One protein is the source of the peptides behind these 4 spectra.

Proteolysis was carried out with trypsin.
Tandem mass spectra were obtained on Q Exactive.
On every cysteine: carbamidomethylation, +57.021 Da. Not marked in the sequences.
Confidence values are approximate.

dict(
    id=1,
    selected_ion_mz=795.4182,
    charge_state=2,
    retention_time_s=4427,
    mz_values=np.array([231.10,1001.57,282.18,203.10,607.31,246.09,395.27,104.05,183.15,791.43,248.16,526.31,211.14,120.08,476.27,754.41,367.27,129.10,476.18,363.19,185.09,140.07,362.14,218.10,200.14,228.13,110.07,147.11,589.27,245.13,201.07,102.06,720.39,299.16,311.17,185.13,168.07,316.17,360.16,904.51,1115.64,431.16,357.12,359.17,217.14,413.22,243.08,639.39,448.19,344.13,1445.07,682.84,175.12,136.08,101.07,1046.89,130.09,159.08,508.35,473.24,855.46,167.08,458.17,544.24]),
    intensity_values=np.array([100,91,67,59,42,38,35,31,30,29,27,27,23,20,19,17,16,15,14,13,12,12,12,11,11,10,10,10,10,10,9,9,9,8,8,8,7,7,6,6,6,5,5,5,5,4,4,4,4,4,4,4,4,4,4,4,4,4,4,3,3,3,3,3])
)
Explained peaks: y1 +K = 147.11, y2 +T = 248.16, y3 +D = 363.19, y4 +L = 476.27, y5 +M = 607.31, y6 +I = 720.39, y7 +A = 791.43, y8 +I = 904.51, y9 +P = 1001.57, b2 +TE = 231.10, b3 +M = 362.14, b4 +N = 476.18, b5 +L = 589.27, y1-H2O = 129.10, y1-NH3 = 130.09, b3-H2O = 344.13, b4-H2O = 458.17, a2 = 203.10, a4 = 448.19, internal LP-CO = 183.15, internal IA = 185.13, internal NL-CO = 200.14, internal LP = 211.14, internal IM-CO = 217.14, internal MN-CO = 218.10, internal NL = 228.13, internal IM = 245.13, internal MN = 246.09, internal PIA = 282.18, internal AIM = 316.17, internal MNL = 359.17, internal MLD = 360.16, internal LPIA = 395.27, internal IMLD = 473.24, internal PIAIM = 526.31, internal PIAIML = 639.39, imm E = 102.06, imm M = 104.05
Candidate: TEMNLPIAIMLDTK
Match confidence: confident, 99%
Other candidates: -

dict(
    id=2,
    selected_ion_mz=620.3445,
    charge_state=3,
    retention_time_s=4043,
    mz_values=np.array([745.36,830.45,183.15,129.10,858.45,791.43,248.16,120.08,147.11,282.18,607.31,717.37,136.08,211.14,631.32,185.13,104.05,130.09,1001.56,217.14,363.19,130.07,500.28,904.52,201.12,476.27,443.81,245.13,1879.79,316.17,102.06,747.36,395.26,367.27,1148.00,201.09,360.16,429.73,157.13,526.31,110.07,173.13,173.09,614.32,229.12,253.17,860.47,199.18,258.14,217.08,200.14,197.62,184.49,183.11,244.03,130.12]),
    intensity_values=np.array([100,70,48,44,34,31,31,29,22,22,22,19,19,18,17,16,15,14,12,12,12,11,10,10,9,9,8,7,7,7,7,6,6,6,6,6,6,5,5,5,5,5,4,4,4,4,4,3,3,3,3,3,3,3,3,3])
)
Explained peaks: y1 +K = 147.11, y2 +T = 248.16, y3 +D = 363.19, y4 +L = 476.27, y5 +M = 607.31, y7 +AI = 791.43, y8 +I = 904.52, y9 +P = 1001.56, b4 = 500.28, b5 +M = 631.32, b5^2 = 316.17, b6 +N = 745.36, b7 +L = 858.45, b7^2 = 429.73, y1-H2O = 129.10, y1-NH3 = 130.09, y3-H2O^2 = 173.09, b2-NH3 = 253.17, a6 = 717.37, a7 = 830.45, internal IA-CO = 157.13, internal LP-CO = 183.15, internal IA = 185.13, internal LD-CO = 201.12, internal LP = 211.14, internal DT = 217.08, internal IM-CO = 217.14, internal LD = 229.12, internal IM = 245.13, internal PIA = 282.18, internal MLD = 360.16, internal LPIA = 395.26, imm E = 102.06, imm M = 104.05
Candidate: LRTEMNLPIAIMLDTK
Match confidence: confident, 99%
Other candidates: -

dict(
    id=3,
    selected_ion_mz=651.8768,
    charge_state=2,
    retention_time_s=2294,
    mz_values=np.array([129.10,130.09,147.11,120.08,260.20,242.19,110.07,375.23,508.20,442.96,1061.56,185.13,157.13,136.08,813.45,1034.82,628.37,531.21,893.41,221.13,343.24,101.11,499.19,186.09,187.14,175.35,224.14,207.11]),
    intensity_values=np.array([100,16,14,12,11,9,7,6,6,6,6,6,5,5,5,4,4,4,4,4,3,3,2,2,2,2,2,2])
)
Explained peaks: y1 +K = 147.11, y2 +L = 260.20, y3 +D = 375.23, y6 +GPV = 628.37, y8 +AN = 813.45, y10 +TF = 1061.56, b2 +LK = 242.19, b3 +T = 343.24, y1-H2O = 129.10, y1-NH3 = 130.09, imm K = 101.11, imm F = 120.08
Candidate: LKTFANGPVDLK
Match confidence: confident, 99%
Other candidates: -

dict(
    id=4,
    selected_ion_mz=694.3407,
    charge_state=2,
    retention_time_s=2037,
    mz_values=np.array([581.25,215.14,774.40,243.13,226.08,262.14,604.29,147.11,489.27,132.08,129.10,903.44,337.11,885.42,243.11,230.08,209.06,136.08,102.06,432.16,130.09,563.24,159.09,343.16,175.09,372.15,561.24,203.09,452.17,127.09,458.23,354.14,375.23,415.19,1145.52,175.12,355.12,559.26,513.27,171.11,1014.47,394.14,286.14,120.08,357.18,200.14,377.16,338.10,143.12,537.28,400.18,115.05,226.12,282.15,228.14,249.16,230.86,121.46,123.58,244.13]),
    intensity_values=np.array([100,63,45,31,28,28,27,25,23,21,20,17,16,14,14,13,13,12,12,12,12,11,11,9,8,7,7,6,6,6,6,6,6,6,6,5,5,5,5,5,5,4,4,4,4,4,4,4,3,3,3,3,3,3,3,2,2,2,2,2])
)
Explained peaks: y1 +K = 147.11, y2 +D = 262.14, y3 +I = 375.23, y4 +N = 489.27, y5 +D = 604.29, y7 +GL = 774.40, y8 +E = 903.44, b2 +IE = 243.13, b3 +N = 357.18, y1-H2O = 129.10, y1-NH3 = 130.09, y8-H2O = 885.42, y9-NH3 = 1014.47, a2 = 215.14, internal GL-CO = 143.12, internal GL = 171.11, internal NI-CO = 200.14, internal NI = 228.14, internal DN = 230.08, internal NQ = 243.11, internal GLD = 286.14, internal LDN = 343.16, internal ENQ-H2O = 354.14, internal ENQ = 372.15, internal GLDN = 400.18, internal EGLD = 415.19, imm E = 102.06
Candidate: IENQEGLDNIDK
Match confidence: confident, 99%
Other candidates: -

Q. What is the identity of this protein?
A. Pyruvate kinase (pyk, A0AAE6M8U2, Treponema phagedenis).

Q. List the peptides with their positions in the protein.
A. LRTEMNLPIAIMLDTK (53-68), TEMNLPIAIMLDTK (55-68), LKTFANGPVDLK (74-85), IENQEGLDNIDK (220-231).

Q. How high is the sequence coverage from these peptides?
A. The sequence coverage is 40 of 586 residues, equal to 7%.